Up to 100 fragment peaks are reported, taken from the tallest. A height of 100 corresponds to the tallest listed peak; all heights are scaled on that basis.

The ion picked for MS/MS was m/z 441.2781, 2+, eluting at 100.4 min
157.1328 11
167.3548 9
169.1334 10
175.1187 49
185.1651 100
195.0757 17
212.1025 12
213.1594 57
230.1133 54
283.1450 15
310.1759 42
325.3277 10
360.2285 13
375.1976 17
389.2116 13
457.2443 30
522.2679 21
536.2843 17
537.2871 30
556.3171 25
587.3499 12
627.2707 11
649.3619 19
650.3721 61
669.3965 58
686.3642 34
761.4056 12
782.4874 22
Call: VLIVFYK (0.95)
Modified residues: none | Elemental formula: C46H72N8O9 | Theoretical neutral mass: 880.5422 Da | Share of listed intensity explained: 45% | Bond coverage: 5 of 6 | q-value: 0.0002 | Source protein: Uncharacterized protein aq_255 (aq_255, O66616) | Location: 3-9 | Stretches of unproven order: Y6-K7
Annotation: a2 at 185.1651, b2 at 213.1594, y2 at 310.1759, internal IVF at 360.2285, y3 at 457.2443, y4 at 556.3171, y5 at 669.3965, y6 at 782.4874

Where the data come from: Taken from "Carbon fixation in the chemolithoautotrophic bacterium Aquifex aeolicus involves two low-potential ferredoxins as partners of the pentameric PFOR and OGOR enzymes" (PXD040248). Sample source (organism): Aquifex aeolicus. Sample conditions: strain: VF5; material: cells; medium: SME mineral medium with H2/CO2 and thiosulfate; time: late exponential phase; extract: soluble fraction. Proteins were digested with trypsin. Note that the data were acquired on Q Exactive with HCD fragmentation.